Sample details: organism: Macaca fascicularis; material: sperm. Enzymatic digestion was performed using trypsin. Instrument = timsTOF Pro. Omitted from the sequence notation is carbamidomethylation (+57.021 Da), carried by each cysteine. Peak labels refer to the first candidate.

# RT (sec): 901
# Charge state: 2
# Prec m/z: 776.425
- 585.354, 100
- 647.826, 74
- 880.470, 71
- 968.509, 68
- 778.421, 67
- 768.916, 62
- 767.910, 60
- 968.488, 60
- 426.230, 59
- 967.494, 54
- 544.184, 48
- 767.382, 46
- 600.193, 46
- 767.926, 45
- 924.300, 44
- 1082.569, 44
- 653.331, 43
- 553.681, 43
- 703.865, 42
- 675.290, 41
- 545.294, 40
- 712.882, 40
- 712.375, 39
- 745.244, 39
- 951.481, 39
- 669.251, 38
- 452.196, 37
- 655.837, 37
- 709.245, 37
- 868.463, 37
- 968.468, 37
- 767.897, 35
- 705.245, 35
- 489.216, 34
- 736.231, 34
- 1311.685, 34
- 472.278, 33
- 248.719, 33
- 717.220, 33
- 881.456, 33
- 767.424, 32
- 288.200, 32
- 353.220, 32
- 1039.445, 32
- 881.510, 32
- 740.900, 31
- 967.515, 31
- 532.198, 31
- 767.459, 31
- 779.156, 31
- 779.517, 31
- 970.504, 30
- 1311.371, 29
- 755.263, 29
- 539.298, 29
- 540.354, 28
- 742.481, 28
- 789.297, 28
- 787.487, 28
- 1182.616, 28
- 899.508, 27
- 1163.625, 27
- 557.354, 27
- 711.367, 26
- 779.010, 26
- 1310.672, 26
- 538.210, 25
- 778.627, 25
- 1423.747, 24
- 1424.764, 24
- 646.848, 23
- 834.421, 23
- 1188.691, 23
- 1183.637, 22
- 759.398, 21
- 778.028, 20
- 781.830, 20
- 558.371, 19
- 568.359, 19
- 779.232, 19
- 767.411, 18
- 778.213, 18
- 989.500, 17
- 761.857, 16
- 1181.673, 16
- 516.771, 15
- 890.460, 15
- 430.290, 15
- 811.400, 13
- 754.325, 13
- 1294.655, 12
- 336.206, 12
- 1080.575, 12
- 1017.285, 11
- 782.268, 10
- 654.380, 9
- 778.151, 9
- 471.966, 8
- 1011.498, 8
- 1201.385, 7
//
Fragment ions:
* 288.200 = y2+
* 353.220 = b3-H2O+
* 472.278 = b4+
* 539.298 = y4+
* 585.354 = b5+
* 653.331 = y5+
* 654.380 = b6-H2O+
* 655.837 = y11++
* 703.865 = y12-NH3++
* 712.375 = y12++
* 712.882 = y12++ iso1
* 767.382 = y6+
* 767.424 = precursor-H2O++
* 767.459 = b7-H2O+
* 767.910 = precursor-NH3++
* 880.470 = y7+
* 881.510 = b8-H2O+
* 899.508 = b8+
* 967.494 = y8+
* 1080.575 = y9+
* 1163.625 = y10-H2O+
* 1310.672 = y11+
* 1311.685 = y11+ iso1
* 1423.747 = y12+
Peptide call: KLETLSLNNNHLR
Posterior probability: 99%
Modified residues: none
Chemical formula: C66H114N22O21
Theoretical neutral mass: 1550.8529 Da
Share of listed intensity explained: 29%
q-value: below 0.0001
Neutral mass: 1550.835 Da